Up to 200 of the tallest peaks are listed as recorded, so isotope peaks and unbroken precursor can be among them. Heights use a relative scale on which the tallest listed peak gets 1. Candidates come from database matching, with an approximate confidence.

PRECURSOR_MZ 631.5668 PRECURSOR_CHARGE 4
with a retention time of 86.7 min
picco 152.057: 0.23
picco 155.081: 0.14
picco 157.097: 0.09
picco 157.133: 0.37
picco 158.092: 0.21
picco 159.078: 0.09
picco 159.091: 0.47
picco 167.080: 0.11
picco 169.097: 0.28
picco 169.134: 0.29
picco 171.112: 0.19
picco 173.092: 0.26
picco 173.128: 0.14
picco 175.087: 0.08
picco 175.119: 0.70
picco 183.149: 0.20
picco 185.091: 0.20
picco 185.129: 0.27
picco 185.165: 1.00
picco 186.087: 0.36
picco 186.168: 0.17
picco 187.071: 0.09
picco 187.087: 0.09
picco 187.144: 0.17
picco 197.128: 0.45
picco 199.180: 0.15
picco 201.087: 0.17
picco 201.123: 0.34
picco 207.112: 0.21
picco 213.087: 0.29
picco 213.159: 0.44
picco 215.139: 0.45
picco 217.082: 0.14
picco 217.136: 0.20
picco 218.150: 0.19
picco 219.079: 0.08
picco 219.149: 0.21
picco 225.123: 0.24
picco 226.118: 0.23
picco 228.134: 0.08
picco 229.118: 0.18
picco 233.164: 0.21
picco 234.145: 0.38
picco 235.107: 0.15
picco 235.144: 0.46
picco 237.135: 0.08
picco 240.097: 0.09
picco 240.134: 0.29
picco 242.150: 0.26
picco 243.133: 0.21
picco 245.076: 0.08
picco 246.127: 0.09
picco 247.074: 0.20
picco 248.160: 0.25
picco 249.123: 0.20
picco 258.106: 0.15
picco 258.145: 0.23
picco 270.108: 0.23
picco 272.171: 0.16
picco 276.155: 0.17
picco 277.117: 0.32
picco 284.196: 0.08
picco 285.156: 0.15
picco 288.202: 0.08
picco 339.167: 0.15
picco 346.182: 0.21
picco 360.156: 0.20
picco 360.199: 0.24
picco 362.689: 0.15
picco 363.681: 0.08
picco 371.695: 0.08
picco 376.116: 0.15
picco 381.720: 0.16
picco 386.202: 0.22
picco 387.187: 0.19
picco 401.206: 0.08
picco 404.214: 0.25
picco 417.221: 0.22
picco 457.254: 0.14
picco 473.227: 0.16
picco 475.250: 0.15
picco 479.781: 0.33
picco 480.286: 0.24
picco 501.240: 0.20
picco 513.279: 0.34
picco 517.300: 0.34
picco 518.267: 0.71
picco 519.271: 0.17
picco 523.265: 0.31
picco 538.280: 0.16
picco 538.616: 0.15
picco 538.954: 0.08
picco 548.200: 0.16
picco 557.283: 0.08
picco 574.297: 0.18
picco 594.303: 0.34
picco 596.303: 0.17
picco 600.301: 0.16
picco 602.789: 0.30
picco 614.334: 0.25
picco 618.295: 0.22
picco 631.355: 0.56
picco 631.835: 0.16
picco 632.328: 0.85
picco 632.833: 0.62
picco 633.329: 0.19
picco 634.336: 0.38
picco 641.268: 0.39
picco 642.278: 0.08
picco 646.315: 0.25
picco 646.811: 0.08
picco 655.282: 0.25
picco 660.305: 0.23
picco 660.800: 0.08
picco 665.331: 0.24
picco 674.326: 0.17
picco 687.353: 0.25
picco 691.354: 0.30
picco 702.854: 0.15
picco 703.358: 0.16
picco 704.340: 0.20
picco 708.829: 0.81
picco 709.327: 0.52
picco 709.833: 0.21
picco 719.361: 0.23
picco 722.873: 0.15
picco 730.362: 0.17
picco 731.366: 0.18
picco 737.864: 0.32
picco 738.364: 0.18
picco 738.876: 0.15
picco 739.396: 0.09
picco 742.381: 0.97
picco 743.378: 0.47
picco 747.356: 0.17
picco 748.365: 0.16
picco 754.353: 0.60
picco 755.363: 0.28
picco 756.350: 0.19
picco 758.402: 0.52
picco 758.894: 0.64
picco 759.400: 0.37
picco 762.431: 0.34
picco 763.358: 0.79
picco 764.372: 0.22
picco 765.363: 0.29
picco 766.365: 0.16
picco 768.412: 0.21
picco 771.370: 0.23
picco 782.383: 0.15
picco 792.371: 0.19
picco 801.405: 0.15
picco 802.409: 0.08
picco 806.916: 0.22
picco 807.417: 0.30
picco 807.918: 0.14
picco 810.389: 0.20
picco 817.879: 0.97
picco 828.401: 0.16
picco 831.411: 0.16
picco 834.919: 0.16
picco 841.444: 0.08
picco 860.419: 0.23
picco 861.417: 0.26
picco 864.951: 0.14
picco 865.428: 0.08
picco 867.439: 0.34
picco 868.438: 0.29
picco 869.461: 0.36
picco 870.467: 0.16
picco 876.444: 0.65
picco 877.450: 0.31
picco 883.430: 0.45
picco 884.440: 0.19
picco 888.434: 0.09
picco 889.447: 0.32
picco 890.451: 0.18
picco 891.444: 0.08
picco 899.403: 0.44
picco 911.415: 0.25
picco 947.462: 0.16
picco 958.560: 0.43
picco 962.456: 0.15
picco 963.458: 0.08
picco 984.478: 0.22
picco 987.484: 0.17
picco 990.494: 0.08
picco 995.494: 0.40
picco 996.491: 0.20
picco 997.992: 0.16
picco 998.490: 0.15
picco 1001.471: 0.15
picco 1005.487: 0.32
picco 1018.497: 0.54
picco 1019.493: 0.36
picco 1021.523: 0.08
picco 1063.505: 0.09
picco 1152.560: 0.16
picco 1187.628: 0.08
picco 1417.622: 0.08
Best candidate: no peptide assigned
Neutral mass: 2522.238 Da

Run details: Species listed for the study: Alteromonas macleodii and Ruegeria pomeroyi DSS-3. The digest was prepared with trypsin. Instrument | Orbitrap Fusion.